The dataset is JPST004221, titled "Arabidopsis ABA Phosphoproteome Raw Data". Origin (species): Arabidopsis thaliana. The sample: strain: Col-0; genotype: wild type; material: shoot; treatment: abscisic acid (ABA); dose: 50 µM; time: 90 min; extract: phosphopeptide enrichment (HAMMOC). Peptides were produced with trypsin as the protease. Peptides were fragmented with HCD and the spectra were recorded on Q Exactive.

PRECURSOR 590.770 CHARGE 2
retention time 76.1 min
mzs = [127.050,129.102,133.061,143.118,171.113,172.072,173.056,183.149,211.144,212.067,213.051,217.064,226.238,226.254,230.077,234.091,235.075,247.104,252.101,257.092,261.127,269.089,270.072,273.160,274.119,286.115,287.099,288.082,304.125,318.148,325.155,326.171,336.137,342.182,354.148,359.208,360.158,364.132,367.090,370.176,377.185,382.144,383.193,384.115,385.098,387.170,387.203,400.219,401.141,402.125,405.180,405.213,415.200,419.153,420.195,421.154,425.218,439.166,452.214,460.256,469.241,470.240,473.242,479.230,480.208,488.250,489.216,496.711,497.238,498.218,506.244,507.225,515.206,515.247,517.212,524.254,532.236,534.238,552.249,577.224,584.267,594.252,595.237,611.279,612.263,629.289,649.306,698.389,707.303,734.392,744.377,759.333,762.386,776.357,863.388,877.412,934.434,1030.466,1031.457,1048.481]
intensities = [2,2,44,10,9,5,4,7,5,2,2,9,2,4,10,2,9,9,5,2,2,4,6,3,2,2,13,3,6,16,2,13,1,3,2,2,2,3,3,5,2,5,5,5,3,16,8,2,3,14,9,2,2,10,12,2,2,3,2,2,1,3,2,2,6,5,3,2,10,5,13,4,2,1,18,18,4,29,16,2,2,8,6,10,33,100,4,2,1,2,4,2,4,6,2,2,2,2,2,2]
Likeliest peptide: GLM(ox)SFPLDGNN
ID confidence: 0.99
Chemical formula: C50H77N13O18S
Calculated mass: 1179.5230 Da
Backbone bonds with an ion: 9 of 10
Peptide ends: one end was not made by the enzyme
Stretches of unproven order: G1-L2
Fragment annotation: 133.06 y1, 247.10 y2, 304.13 y3, 419.15 y4, 532.24 y5, 629.29 y6, 776.36 y7, 863.39 y8, 171.11 b2, 318.15 b3, 405.18 b4, 552.25 b5, 649.31 b6, 762.39 b7, 877.41 b8, 934.43 b9, 1048.48 b10, 230.08 y2-NH3, 286.12 y3-H2O, 287.10 y3-NH3, 401.14 y4-H2O, 402.13 y4-NH3, 515.21 y5-NH3, 611.28 y6-H2O, 612.26 y6-NH3, 759.33 y7-NH3, 387.17 b4-H2O, 488.25 b5-CH4SO, 534.24 b5-H2O, 698.39 b7-CH4SO, 744.38 b7-H2O, 1030.47 b10-H2O, 1031.46 b10-NH3, 143.12 a2, 377.19 a4, 524.25 a5, 734.39 a7, 172.07 internal GN, 173.06 internal DG, 183.15 internal PL-CO, 211.14 internal PL, 217.06 internal M(ox)S-H2O, 235.08 internal M(ox)S, 261.13 internal LM(ox), 326.17 internal PLD, 364.13 internal M(ox)SF-H2O, 382.14 internal M(ox)SF, 383.19 internal PLDG, 473.24 internal FPLD, 497.24 internal PLDGN